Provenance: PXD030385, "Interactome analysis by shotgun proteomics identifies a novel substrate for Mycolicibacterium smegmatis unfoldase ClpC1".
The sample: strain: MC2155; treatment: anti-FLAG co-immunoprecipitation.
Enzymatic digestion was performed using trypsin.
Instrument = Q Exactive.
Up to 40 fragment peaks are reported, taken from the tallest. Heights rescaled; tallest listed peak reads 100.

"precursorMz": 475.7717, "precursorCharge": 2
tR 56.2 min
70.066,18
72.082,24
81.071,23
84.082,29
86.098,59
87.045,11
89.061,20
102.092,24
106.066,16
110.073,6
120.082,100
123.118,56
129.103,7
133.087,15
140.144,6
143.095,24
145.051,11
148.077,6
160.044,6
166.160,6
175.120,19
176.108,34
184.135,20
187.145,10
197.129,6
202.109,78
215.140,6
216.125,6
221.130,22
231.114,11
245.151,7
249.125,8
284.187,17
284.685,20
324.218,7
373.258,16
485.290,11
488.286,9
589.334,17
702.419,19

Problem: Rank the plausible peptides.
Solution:
#1 FTLTDVVR (99%)

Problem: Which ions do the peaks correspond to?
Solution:
  175.12 y(1)+
  373.26 y(3)+
  488.29 y(4)+
  589.33 y(5)+
  702.42 y(6)+
  249.13 b(2)+
  231.11 b(2)-H2O+
  221.13 a(2)+
  72.08 V immonium
  86.10 L/I immonium
  120.08 F immonium

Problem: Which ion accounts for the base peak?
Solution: m/z 120.082 corresponds to F immonium, i.e. the immonium ion of phenylalanine.